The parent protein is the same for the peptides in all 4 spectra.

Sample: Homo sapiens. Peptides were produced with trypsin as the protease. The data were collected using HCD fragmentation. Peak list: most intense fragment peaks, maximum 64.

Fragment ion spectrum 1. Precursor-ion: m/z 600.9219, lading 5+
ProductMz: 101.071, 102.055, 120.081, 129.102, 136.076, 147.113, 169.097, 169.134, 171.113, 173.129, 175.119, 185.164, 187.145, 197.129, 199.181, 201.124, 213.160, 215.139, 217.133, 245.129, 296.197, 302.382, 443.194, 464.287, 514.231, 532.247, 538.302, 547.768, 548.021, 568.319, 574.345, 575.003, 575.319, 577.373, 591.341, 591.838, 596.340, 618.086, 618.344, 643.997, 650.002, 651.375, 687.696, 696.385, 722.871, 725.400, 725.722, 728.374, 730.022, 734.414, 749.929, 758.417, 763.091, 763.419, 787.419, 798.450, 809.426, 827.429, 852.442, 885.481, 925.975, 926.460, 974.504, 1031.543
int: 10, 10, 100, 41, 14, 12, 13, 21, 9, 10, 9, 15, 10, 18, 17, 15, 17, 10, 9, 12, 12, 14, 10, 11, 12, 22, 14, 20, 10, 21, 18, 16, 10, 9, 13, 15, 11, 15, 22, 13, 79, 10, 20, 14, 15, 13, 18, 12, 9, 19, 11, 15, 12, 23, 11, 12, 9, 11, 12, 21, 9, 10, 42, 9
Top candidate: ESFPAPVVILPFMKHGDLHSFLLYSR
Confidence: high
Annotated peaks:
102.06,a1
120.08,imm F
136.08,imm Y
169.10,internal PA
169.13,internal PV-CO
175.12,y1
185.16,internal VI-CO
197.13,internal PV
213.16,internal VI
245.13,y2-NH3
296.20,internal PVV
443.19,b4-H2O
464.29,internal PAPVV
514.23,b5-H2O
532.25,b5
538.30,y4
568.32,y9^2
577.37,internal PAPVVI
650.00,y16^3
651.38,y5
687.70,y17^3
722.87,y12^2
725.40,y18^3
728.37,b7
758.42,y19^3
798.45,y6
809.43,b8-H2O
827.43,b8
852.44,y14^2
885.48,y7
925.98,y15^2
974.50,y16^2

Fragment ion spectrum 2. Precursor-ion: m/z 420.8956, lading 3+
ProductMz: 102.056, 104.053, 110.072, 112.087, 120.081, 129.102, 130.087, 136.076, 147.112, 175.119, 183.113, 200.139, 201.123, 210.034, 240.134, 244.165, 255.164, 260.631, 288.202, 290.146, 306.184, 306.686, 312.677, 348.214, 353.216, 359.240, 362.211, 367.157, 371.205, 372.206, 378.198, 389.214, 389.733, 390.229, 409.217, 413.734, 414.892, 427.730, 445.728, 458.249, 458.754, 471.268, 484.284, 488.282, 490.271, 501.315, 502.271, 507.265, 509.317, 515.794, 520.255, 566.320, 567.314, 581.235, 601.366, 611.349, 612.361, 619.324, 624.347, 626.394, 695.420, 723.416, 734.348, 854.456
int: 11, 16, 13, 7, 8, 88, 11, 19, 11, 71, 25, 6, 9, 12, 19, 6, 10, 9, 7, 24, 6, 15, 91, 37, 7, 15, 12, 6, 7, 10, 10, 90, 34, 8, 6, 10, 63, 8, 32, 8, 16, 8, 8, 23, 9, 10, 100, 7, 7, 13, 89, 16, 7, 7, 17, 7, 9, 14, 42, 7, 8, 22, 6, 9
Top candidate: EKLRDVMVDR
Confidence: high
Annotated peaks:
102.06,a1
104.05,imm M
112.09,imm R-NH3
175.12,y1
240.13,b2-H2O
255.16,b4-H2O^2
260.63,y4^2
290.15,y2
312.68,b5-H2O^2
353.22,b3-H2O
362.21,b6-H2O^2
371.21,y3-H2O
389.21,y3
414.89,precursor-H2O^3
427.73,b7-H2O^2
445.73,y7^2
484.28,internal LRDV
502.27,y8^2
509.32,b4-H2O
520.26,y4
566.32,y9^2
619.32,y5
624.35,b5-H2O
723.42,b6-H2O
734.35,y6
854.46,b7-H2O

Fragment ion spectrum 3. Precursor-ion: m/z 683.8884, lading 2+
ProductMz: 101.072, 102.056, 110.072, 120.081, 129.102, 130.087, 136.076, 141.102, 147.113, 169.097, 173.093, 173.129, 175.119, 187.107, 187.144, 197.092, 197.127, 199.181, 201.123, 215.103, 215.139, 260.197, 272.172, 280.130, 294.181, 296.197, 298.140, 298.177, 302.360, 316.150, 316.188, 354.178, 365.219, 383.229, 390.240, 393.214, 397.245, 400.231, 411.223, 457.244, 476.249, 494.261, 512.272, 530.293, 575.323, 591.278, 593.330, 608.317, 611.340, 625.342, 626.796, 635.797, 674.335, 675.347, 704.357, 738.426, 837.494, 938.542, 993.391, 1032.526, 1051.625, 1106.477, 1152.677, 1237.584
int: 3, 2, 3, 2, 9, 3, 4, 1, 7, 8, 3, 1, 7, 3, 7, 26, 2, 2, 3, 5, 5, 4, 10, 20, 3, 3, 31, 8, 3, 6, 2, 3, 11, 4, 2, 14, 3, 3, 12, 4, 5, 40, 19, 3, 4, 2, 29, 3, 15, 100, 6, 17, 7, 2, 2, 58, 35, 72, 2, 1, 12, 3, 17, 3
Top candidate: [+42.0106]-TATITVLPQQPR
Confidence: high
Annotated peaks:
101.07,imm Q
173.09,internal AT
173.13,internal TV-CO
175.12,y1
187.11,a2
187.14,internal TI-CO
197.09,b2-H2O
197.13,internal TI-H2O
201.12,internal TV
215.10,b2
215.14,internal TI
272.17,y2
298.14,b3-H2O
298.18,internal TIT-H2O
316.15,b3
316.19,internal TIT
354.18,internal PQQ
400.23,y3
411.22,b4-H2O
512.27,b5-H2O
608.32,y5-NH3
611.34,b6-H2O
625.34,y5
738.43,y6
837.49,y7
938.54,y8
1051.63,y9
1152.68,y10

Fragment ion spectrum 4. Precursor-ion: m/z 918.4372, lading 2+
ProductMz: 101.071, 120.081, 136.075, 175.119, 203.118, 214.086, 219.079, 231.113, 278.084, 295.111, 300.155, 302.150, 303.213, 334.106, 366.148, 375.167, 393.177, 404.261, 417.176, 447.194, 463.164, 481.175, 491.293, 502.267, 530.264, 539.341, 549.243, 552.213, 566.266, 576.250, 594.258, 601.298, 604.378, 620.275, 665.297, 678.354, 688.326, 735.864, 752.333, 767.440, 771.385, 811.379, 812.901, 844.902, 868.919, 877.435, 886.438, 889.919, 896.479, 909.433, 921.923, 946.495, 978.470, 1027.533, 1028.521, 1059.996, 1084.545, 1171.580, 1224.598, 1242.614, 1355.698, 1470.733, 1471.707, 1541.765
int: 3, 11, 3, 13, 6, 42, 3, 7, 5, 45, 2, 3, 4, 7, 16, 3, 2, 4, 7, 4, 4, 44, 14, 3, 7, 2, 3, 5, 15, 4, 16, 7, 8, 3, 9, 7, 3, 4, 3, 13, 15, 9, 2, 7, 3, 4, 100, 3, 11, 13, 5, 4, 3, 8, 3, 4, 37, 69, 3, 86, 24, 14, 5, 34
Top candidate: FM[+15.9949]ADIASGMEYLSTKR
Confidence: high
Annotated peaks:
120.08,imm F
136.08,imm Y
175.12,y1
219.08,internal M[+15.9949]A
231.11,b2-CH4SO
295.11,b2
300.16,internal ADI
302.15,b3-CH4SO
303.21,y2
334.11,internal M[+15.9949]AD
366.15,b3
404.26,y3
417.18,b4-CH4SO
447.19,internal M[+15.9949]ADI
463.16,b4-H2O
481.18,b4
491.29,y4
530.26,b5-CH4SO
566.27,a5
576.25,b5-H2O
594.26,b5
601.30,b6-CH4SO
604.38,y5
665.30,b6
678.35,y12^2
688.33,b7-CH4SO
735.86,y13^2
752.33,b7
767.44,y6
771.39,y14^2
812.90,y15-CH4SO^2
844.90,y15^2
886.44,precursor-CH4SO^2
896.48,y7
909.43,precursor-H2O^2
1027.53,y8
1084.55,y9
1171.58,y10
1224.60,y11-H2O
1242.61,y11
1355.70,y12
1470.73,y13
1541.77,y14

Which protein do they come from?
Tyrosine-protein kinase receptor UFO (AXL, P30530).

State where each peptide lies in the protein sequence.
TATITVLPQQPR (218-229), EKLRDVMVDR (524-533), ESFPAPVVILPFMKHGDLHSFLLYSR (611-636), FMADIASGMEYLSTKR (652-667).

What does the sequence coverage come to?
Coverage = 64/894 residues = 7%.